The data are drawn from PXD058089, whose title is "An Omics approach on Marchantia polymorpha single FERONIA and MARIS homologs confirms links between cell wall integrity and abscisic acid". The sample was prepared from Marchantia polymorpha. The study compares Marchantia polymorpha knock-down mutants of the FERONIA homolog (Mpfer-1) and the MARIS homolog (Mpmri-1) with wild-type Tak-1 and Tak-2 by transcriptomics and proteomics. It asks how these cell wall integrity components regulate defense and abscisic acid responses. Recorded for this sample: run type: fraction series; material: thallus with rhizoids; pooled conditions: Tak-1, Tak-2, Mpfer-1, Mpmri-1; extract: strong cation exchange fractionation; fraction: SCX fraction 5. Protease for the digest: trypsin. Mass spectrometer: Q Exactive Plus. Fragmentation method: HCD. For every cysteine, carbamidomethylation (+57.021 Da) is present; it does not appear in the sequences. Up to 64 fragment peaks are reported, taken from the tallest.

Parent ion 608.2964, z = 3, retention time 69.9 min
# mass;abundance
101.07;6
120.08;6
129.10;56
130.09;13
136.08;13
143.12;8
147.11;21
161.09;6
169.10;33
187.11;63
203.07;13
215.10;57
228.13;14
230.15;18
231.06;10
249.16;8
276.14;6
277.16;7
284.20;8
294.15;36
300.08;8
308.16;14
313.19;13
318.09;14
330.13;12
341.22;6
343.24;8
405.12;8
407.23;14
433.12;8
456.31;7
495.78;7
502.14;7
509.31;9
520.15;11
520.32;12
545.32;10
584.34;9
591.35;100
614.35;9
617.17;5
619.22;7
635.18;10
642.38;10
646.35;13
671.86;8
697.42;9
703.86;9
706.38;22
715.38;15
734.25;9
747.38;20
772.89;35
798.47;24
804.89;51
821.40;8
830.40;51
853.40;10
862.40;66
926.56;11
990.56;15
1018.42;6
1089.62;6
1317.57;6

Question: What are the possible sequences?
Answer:
#1 VDDSDSDVKGVGELLM[Oxidation]K (confidence 0.99)

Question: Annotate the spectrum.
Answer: y(1)-H2O = 129.10 | y(1)-NH3 = 130.09 | y(1) = 147.11 | a(2) = 187.11 | internal DS = 203.07 | b(2) = 215.10 | y(2)-CH4SO = 230.15 | internal DD = 231.06 | y(2)-H2O = 276.14 | y(2) = 294.15 | internal DDS-H2O = 300.08 | internal DDS = 318.09 | b(3) = 330.13 | y(3)-CH4SO = 343.24 | internal DSDS = 405.12 | y(3) = 407.23 | internal DDSD = 433.12 | y(9)(2+) = 495.78 | y(4) = 520.32 | y(10)(2+) = 545.32 | y(12)-CH4SO(2+) = 614.35 | b(6) = 619.22 | y(6)-CH4SO = 642.38 | y(12)(2+) = 646.35 | y(13)-CH4SO(2+) = 671.86 | y(13)(2+) = 703.86 | y(6) = 706.38 | y(14)-CH4SO(2+) = 715.38 | b(7) = 734.25 | y(14)(2+) = 747.38 | y(15)-CH4SO(2+) = 772.89 | y(8)-CH4SO = 798.47 | y(15)(2+) = 804.89 | y(16)-CH4SO(2+) = 830.40 | y(16)-H2O(2+) = 853.40 | y(16)(2+) = 862.40 | y(9)-CH4SO = 926.56 | y(9) = 990.56 | b(10) = 1018.42 | y(10) = 1089.62

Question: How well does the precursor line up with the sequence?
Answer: Referenced to the computed m/z of 608.2961, the error is +0.4 ppm.

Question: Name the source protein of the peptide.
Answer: Uncharacterized protein (AXG93_4620s2180, A0A176VYD1), residues 457 to 473 (shared; other genes: 1).

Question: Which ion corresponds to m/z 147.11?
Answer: The peak at m/z 147.11 comes from y(1), that is, the last residue (K), charge 1+.